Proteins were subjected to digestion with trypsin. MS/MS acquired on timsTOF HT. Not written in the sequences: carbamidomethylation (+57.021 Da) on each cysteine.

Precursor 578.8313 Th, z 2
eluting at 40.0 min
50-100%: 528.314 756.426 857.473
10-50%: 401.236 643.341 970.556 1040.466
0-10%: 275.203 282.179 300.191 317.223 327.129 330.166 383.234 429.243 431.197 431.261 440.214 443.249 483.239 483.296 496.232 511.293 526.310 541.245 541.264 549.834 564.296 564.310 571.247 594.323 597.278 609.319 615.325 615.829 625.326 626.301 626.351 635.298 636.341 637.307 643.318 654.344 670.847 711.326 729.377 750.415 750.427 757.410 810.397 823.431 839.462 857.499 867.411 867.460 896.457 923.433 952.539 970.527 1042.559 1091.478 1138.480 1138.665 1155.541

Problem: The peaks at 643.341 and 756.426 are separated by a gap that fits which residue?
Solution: A residue mass of 113.084, that of leucine or isoleucine (L/I), matches the observed gap of 113.085.

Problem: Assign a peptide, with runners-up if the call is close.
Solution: SVITLDPNIGK
Posterior probability: 99%

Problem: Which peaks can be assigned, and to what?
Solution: 431.261 y4 | 528.314 y5 | 643.341 y6 | 756.426 y7 | 857.473 y8 | 429.243 y8^2+ | 970.556 y9 | 300.191 b3 | 401.236 b4 | 511.293 y5-17 | 625.326 y6-18 | 839.462 y8-18 | 952.539 y9-18 | 526.310 y10-18^2+ | 282.179 b3-18 | 327.129 int(DPN) | 330.166 int(TLD) | 440.214 int(LDPN) | 443.249 int(ITLD)

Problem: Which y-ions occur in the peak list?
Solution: y4, y5, y6, y7, y8 and y9.

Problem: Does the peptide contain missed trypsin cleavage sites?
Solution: None were missed.

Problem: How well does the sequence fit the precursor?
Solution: Calc. m/z 578.8322, error -1.6 ppm.